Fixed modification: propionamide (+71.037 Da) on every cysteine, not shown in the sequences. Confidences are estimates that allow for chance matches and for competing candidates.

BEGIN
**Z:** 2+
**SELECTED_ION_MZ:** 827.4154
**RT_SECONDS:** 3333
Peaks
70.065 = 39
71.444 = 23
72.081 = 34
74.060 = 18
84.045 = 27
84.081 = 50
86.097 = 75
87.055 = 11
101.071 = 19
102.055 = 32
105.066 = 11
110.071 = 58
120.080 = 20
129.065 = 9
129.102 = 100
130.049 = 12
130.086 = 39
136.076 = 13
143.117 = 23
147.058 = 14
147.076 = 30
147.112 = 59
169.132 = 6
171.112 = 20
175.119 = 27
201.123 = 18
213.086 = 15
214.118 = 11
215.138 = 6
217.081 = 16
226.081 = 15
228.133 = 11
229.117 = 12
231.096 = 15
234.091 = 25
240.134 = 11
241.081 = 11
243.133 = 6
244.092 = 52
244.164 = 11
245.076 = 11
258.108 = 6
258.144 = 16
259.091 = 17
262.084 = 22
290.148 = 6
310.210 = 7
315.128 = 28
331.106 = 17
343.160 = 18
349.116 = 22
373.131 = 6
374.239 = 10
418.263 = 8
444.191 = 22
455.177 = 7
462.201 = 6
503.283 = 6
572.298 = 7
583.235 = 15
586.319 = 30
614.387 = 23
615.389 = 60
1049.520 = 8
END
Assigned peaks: 147.112: y1, 374.239: y3, 586.319: y5, 262.084: b2, 349.116: b3, 462.201: b4, 129.102: y1-H2O, 130.086: y1-NH3, 331.106: b3-H2O, 444.191: b4-H2O, 234.091: a2, 343.160: int(DNI), 70.065: imm P, 72.081: imm V, 84.045: imm E-H2O, 84.081: imm K-NH3, 86.097: imm L/I, 87.055: imm N, 101.071: imm Q, 102.055: imm E, 110.071: imm H
Peptide candidates: {"SCSLVLEHQPDNIK": "probable, 90%"}
Chemical formula: C70H116N20O24S; Theoretical neutral mass: 1652.8192 Da; Error: -1.8 ppm; Intensity explained: 52%; Backbone bonds with an ion: 6 of 13; From protein: Peptidyl-prolyl cis-trans isomerase FKBP8 (FKBP8, Q14318); Protein positions: 294-307; Protein's organism: Homo sapiens

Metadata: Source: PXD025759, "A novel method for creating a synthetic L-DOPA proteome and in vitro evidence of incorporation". The sample originates from Homo sapiens. Proteins were digested with trypsin. Spectra were acquired on Q Exactive.